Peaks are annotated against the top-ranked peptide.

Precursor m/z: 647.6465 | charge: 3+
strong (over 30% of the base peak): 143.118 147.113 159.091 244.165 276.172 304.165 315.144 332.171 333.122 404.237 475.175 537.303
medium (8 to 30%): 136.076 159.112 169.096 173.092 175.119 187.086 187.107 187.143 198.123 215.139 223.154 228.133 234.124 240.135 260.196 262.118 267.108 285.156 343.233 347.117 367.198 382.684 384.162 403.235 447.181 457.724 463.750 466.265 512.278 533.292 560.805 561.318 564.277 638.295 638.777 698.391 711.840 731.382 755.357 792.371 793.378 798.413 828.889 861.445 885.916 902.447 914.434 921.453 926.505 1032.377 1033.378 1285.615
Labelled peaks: 147.113: y1; 260.196: y2; 561.318: y5; 861.445: y7; 564.277: y9²⁺; 1285.615: y11; 711.840: y12²⁺; 755.357: y13²⁺; 828.889: y14²⁺; 885.916: y15²⁺; 285.156: b2; 343.233: y3-H2O; 143.118: a1; 136.076: immonium Y
Candidate peptides:
* [Carbamidomethyl]-LNFSHGTHEYHAETIK: 70%

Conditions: Sample source (organism): Mus musculus. Sample conditions: genotype: wild type. The digest was prepared with trypsin. Which instrument and fragmentation? Q Exactive Plus and HCD.